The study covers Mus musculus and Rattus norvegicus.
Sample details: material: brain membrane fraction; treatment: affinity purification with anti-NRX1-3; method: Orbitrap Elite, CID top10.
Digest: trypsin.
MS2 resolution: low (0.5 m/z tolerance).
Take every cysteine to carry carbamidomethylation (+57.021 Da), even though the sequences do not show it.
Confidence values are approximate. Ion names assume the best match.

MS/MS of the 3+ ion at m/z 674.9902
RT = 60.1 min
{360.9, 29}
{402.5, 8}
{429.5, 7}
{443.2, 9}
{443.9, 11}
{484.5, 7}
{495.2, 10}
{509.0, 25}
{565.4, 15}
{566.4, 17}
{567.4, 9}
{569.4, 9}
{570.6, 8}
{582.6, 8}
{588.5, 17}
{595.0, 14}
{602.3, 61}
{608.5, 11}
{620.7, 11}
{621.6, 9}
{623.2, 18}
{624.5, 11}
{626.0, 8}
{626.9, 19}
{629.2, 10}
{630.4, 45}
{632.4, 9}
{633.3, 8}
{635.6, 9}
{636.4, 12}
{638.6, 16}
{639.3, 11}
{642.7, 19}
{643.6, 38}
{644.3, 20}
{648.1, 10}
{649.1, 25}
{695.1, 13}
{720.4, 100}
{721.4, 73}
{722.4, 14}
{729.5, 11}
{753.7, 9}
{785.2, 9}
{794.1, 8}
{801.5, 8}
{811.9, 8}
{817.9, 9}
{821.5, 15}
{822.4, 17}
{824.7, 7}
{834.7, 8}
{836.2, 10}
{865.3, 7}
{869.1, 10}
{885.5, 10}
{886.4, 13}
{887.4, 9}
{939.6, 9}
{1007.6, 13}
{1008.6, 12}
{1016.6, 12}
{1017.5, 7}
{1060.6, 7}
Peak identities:
  566.4 y4
  720.4 y6 +PG
  360.9 y6++
  821.5 y7 +T
  1007.6 y8 +W
  885.5 b8
  1016.6 b9 +M
  509.0 b9++
  729.5 b13++
  643.6 b11-H2O++
  1017.5 b9 13C
Sequences that fit:
1. AVYHGM[+15.9949]PLMWTPGYLDR	75%
2. AVYHGMPLM[+15.9949]WTPGYLDR	10%
The peaks do not settle the modification site.
Protein: Small ribosomal subunit protein mS27 (Mrps27, Q8BK72)
Neutral mass: 2021.949 Da